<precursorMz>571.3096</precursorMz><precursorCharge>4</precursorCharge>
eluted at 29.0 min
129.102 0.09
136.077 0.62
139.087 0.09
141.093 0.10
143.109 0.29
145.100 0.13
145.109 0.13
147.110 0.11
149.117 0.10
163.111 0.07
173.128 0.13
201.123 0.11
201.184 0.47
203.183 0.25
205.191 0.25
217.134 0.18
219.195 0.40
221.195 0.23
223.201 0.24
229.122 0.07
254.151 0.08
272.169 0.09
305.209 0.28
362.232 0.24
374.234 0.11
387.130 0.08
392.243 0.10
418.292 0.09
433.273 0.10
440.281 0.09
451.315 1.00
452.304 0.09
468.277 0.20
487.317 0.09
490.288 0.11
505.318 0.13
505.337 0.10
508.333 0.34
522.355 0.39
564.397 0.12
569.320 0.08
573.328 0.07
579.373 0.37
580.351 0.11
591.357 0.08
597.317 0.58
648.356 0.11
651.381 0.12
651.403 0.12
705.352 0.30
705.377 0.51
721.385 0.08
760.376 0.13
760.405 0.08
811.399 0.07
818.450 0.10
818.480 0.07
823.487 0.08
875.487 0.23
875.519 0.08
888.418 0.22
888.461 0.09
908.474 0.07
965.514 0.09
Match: (+304.21)-GAGTGGLGLTVEGPC(+57.02)EAK(+304.21) (prob. 0.99)
Modified residues: an iTRAQ 8-plex tag on the N-terminus, carbamidomethylation on C15 and an iTRAQ 8-plex tag on K18
Chemical formula: C83[13C]14H164N26[15N]2O32S
Error: -4.6 ppm
Backbone bonds with an ion: 13 of 17
Order not shown by the fragments: T4-G5, L9-T10, V11-E12, P14-C15
Fragment ions:
  362.232 b1+
  387.130 PC(+57.02)E internal
  433.273 b2+
  451.315 y1+
  490.288 b3+
  505.337 y2-NH3+
  522.355 y2+
  573.328 b4-H2O+
  597.317 y8++
  648.356 b5+
  651.403 y3+
  705.377 b6+
  818.480 b7+
  875.487 b8+
  888.461 y15-NH3++
  908.474 y5+
  965.514 y6+

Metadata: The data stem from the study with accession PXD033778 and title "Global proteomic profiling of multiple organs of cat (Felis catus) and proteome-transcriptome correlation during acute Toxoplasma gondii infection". Sample from Felis catus. The sample: time: 7 days post-infection. The protein sample was treated with trypsin for digestion. Spectra were acquired on TripleTOF 5600.